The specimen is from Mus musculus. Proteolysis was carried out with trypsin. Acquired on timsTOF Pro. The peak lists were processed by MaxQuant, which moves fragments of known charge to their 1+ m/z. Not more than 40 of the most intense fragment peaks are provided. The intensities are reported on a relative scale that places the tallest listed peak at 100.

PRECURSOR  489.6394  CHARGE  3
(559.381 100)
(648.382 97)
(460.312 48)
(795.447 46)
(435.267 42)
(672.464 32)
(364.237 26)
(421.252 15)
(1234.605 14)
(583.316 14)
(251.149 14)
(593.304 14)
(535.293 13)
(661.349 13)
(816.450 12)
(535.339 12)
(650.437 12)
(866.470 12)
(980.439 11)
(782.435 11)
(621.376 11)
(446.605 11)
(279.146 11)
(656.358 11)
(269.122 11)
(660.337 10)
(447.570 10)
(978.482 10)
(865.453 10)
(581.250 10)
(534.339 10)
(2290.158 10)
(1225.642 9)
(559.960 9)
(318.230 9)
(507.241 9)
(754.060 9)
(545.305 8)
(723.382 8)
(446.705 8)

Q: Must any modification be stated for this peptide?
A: No, nothing to report.

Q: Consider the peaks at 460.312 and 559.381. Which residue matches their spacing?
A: The step is 99.069; valine (V) has residue mass 99.068 and matches it.

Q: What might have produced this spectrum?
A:
* IHLAVNFLVSLLK: confident, 99%

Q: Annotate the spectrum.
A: {"y4": 460.312, "y5 +V": 559.381, "y6 +L": 672.464, "b2 +IH": 251.149, "b3 +L": 364.237, "b4 +A": 435.267, "b5 +V": 534.339, "b6 +N": 648.382, "b7 +F": 795.447, "internal HLAV": 421.252}

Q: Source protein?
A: Large ribosomal subunit protein uL1 (Rpl10a, P53026), residues 183 to 195.

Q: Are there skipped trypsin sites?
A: No.

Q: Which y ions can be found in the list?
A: y4, y5 and y6.